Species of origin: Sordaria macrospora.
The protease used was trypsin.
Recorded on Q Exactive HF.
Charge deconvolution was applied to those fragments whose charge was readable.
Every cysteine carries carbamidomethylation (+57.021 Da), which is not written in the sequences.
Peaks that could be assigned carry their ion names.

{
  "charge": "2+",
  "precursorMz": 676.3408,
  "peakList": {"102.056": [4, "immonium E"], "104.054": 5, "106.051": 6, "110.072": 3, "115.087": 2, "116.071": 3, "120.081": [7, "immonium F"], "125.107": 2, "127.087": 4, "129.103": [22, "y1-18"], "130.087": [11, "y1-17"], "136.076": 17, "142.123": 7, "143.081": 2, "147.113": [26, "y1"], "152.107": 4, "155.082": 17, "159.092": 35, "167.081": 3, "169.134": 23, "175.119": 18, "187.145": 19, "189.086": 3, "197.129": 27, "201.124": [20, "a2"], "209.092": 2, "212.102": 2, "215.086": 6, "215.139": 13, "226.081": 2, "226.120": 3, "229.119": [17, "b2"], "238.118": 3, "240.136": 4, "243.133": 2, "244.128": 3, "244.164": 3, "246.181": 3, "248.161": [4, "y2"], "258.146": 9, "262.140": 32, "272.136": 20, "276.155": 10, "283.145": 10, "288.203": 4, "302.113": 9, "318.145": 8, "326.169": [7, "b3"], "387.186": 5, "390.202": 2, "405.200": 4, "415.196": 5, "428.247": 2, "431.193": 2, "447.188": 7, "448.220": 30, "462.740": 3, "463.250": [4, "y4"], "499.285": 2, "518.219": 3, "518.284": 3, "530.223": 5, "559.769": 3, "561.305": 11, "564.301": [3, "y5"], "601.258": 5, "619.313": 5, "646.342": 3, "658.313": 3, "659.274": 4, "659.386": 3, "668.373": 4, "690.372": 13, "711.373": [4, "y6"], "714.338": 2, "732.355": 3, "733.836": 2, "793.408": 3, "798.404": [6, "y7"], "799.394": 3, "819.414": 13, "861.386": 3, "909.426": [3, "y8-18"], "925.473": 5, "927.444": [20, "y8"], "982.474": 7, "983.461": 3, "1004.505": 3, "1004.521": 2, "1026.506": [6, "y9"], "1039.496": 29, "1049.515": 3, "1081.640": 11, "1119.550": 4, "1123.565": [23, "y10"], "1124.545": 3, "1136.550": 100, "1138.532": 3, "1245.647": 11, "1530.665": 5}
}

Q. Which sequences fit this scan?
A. VEPVESFTSQTK, probability 99%

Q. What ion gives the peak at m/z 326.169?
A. The peak at m/z 326.169 is assigned to b3, which represents the first 3 residues (VEP), charge 1+.

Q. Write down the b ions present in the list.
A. b2 and b3.

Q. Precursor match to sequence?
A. Theory gives m/z 676.3406; the error is then +0.2 ppm.